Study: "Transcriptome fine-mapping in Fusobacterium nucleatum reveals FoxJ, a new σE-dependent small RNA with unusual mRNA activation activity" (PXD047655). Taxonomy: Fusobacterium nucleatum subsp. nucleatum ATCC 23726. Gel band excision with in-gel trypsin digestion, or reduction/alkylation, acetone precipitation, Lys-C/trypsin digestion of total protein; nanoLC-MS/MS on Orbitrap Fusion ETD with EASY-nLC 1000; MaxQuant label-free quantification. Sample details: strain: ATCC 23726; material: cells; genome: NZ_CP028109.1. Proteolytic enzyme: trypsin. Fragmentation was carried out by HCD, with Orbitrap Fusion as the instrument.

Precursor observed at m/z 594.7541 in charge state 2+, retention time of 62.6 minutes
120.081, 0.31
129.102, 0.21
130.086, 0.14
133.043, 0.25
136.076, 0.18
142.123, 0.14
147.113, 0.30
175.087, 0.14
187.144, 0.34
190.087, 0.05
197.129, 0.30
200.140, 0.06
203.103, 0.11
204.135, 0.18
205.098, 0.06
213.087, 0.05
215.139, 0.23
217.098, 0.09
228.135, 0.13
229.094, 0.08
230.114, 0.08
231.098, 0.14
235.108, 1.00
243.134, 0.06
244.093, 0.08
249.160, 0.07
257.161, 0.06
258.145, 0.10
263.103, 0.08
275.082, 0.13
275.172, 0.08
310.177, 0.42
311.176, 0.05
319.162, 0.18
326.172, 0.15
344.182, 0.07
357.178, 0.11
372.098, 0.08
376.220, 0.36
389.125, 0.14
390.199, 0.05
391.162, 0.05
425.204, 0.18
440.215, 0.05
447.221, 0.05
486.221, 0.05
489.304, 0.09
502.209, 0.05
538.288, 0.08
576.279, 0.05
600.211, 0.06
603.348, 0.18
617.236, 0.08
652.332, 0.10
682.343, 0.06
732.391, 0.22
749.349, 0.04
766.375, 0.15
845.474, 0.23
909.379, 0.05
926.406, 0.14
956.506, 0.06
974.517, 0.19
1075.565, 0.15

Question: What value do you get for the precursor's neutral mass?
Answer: 1187.494 Da, obtained as 2 × (m/z − 1.00728).

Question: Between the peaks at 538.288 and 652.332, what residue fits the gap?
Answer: The observed gap, 114.044, agrees with the residue mass of asparagine (N), 114.043.

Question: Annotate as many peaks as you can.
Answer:
m/z 147.113: y1 +K
m/z 310.177: y2 +Y
m/z 425.204: y3 +D
m/z 538.288: y4 +L
m/z 652.332: y5 +N
m/z 766.375: y6 +N
m/z 926.406: y7 +C[+57.0215]
m/z 263.103: b2 +DF
m/z 129.102: y1-H2O
m/z 130.086: y1-NH3
m/z 749.349: y6-NH3
m/z 909.379: y7-NH3
m/z 235.108: a2
m/z 389.125: int(C[+57.0215]NN)
m/z 502.209: int(C[+57.0215]NNL)
m/z 120.081: imm(F)
m/z 133.043: imm(C(cam))
m/z 136.076: imm(Y)

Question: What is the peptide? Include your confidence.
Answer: DFC[+57.0215]NNLDYK
Confidence in the match: 99%
Other possibilities: none in contention
Further peaks fit a co-eluting peptide: ITELENITQK (2+), giving b2 215.139, y2 275.172, b3 344.182, y3 376.220, y4 489.304, y5 603.348, y6 732.391, y7 845.474, y8 974.517, y9 1075.565